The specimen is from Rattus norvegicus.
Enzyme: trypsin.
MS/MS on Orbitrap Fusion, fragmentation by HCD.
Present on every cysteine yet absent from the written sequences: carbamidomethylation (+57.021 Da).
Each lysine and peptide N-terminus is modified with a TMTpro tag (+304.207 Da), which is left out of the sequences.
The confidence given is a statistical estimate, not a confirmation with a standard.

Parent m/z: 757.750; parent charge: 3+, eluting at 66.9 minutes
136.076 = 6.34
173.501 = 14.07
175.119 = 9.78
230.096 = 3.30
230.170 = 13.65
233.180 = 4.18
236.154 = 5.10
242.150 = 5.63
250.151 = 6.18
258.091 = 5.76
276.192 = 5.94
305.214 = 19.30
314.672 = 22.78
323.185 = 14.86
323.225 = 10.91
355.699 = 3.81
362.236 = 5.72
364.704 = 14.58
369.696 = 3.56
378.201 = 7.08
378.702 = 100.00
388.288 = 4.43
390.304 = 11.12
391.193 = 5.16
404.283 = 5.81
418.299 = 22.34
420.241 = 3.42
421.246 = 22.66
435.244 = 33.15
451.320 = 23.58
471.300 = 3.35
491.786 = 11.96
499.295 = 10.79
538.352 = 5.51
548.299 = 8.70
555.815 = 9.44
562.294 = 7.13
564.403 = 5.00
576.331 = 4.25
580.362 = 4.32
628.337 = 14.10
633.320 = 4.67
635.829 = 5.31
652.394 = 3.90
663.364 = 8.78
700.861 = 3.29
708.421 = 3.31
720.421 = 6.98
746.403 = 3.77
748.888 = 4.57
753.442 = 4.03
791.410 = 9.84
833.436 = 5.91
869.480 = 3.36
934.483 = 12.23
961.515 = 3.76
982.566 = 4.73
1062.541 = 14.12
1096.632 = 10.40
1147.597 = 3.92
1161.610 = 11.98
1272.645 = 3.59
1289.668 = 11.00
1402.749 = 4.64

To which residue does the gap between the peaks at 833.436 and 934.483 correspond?
The residue matching the gap of 101.047 is threonine (T), residue mass 101.048.

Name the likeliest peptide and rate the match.
GHEQILQVQTSILESER
Posterior probability: 0.99
Next best: none found

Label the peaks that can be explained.
* 378.702 = b_4++
* 435.244 = b_5++
* 314.672 = b_3++
* 305.214 = cleaved tag
* 364.704 = y_6-H2O++
* 1062.541 = y_9
* 628.337 = b_3
* 934.483 = y_8
* 1161.610 = y_10
* 491.786 = b_6++
* 1289.668 = y_11
* 499.295 = b_2
* 175.119 = y_1
* 555.815 = b_7++
* 250.151 = b_2++
* 833.436 = y_7
* 362.236 = b_1
* 242.150 = int(QI)
* 391.193 = y_3
* 982.566 = b_6
* 633.320 = y_5
* 1402.749 = y_12
* 746.403 = y_6
* 1272.645 = y_11-NH3
* 369.696 = b_4-H2O++
* 869.480 = b_5
* 471.300 = a_2